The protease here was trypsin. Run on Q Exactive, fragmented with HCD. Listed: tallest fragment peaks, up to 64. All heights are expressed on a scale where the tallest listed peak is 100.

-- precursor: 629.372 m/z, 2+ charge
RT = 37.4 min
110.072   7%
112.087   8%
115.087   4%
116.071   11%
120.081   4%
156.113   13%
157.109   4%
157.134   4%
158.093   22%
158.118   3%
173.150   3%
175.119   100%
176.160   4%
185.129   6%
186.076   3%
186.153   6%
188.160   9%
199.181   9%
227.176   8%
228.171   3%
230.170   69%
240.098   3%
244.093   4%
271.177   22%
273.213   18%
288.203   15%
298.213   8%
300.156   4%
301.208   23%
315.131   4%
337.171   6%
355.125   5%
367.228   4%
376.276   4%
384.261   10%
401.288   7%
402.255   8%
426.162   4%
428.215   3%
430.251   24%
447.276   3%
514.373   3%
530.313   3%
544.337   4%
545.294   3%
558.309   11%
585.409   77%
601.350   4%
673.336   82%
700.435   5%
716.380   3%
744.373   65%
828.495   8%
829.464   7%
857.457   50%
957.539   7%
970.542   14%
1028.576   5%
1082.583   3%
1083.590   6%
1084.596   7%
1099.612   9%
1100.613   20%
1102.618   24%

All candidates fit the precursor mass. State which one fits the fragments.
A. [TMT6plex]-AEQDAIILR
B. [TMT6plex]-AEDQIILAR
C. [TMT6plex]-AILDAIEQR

Answer: A
Matched b and y ions: 15 for A, 7 for B and 4 for C.

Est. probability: 99%
Peak labels: 175.119 (y(1)); 288.203 (y(2)); 401.288 (y(3)); 514.373 (y(4)); 585.409 (y(5)); 700.435 (y(6)); 828.495 (y(7)); 957.539 (y(8)); 301.208 (b(1)); 430.251 (b(2)); 558.309 (b(3)); 673.336 (b(4)); 744.373 (b(5)); 857.457 (b(6)); 970.542 (b(7)); 157.109 (y(1)-H2O); 158.093 (y(1)-NH3); 271.177 (y(2)-NH3); 384.261 (y(3)-NH3); 273.213 (a(1)); 402.255 (a(2)); 530.313 (a(3)); 716.380 (a(5)); 829.464 (a(6)); 157.134 (int AI-CO); 185.129 (int AI); 199.181 (int II-CO); 227.176 (int II); 244.093 (int QD); 298.213 (int AII); 300.156 (int DAI); 315.131 (int QDA); 428.215 (int QDAI); 112.087 (imm. R-NH3); 230.170 (cleaved tag)